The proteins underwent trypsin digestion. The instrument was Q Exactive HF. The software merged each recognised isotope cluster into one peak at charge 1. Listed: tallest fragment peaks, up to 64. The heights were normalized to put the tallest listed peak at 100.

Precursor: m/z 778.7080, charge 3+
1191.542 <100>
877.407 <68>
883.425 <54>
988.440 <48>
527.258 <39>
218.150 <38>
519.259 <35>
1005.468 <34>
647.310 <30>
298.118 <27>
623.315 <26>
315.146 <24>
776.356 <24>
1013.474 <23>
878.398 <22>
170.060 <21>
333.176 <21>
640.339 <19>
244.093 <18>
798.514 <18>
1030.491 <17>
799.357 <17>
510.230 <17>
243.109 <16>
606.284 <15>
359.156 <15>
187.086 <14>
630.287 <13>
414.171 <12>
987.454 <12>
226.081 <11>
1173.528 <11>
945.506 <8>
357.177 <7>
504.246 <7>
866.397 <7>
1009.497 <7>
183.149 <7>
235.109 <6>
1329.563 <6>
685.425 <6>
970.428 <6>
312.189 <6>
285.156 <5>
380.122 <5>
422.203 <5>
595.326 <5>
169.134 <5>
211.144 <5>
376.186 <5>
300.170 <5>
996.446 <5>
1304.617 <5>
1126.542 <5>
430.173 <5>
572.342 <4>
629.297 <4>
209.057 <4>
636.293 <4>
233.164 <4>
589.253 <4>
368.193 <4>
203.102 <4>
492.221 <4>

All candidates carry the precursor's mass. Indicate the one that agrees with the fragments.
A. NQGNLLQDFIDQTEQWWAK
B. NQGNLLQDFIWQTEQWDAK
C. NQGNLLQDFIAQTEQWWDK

It is B, NQGNLLQDFIWQTEQWDAK.

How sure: near certain
Assigned peaks:
1191.542  y9
877.407  y7
883.425  b8
988.440  y8-NH3
527.258  b5
218.150  y2
519.259  y4
1005.468  y8
647.310  y5
623.315  b6-NH3
315.146  internal WQ
776.356  y6
1013.474  b9-NH3
333.176  y3
640.339  b6
244.093  internal QD
1030.491  b9
510.230  b5-NH3
243.109  b2
359.156  internal QTE
630.287  y5-NH3
414.171  b4
987.454  y8-H2O
226.081  b2-NH3
1173.528  y9-H2O
357.177  internal LQD
504.246  internal LQDF
866.397  b8-NH3
1009.497  y16-NH3++
285.156  internal GNL
376.186  internal DFI
300.170  internal IW
1304.617  y10
1126.542  b10-NH3
430.173  internal QWD
629.297  y5-H2O